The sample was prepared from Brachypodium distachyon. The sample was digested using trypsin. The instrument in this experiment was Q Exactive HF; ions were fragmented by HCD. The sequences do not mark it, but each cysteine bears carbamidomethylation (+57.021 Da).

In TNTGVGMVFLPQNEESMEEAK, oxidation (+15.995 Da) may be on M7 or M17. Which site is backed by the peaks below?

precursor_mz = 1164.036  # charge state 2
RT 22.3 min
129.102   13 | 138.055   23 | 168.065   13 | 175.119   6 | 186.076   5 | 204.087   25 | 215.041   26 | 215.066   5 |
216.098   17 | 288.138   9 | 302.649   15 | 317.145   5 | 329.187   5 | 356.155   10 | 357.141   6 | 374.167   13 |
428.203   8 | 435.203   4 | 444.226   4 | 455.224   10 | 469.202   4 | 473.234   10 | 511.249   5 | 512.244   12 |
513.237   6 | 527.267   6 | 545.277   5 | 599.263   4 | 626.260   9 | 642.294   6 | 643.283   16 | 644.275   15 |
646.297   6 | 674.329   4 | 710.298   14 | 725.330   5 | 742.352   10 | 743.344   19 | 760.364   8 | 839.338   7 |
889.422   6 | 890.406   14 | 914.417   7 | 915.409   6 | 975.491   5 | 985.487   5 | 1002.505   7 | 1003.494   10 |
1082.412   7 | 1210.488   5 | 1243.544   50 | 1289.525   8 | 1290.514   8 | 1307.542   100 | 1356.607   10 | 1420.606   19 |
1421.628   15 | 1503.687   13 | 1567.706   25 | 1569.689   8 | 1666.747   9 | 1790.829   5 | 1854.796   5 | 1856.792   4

On the basis of y11 at 1307.542, y12 at 1420.606 and y13 at 1567.706, the site that fits is M17, not M7. TNTGVGMVFLPQNEESM[Oxidation]EEAK, modified at M17.

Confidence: secure, 99%
Fragment assignments:
* 129.102 = y1-18
* 216.098 = b2
* 288.138 = int VGM
* 317.145 = b3
* 329.187 = y3-18
* 356.155 = b4-18
* 357.141 = b4-17
* 374.167 = b4
* 435.203 = int GMVF
* 455.224 = b5-18
* 469.202 = int PQNE
* 473.234 = b5
* 512.244 = b6-18
* 513.237 = b6-17
* 643.283 = b7-18
* 644.275 = b7-17
* 710.298 = y6
* 742.352 = b8-18
* 743.344 = b8-17
* 760.364 = b8
* 839.338 = y7
* 889.422 = b9-18
* 890.406 = b9-17
* 1002.505 = b10-18
* 1003.494 = b10-17
* 1082.412 = y9
* 1210.488 = y10
* 1243.544 = y11-64
* 1289.525 = y11-18
* 1290.514 = y11-17
* 1307.542 = y11
* 1420.606 = y12
* 1503.687 = y13-64
* 1567.706 = y13
* 1666.747 = y14
* 1790.829 = y16-64
* 1854.796 = y16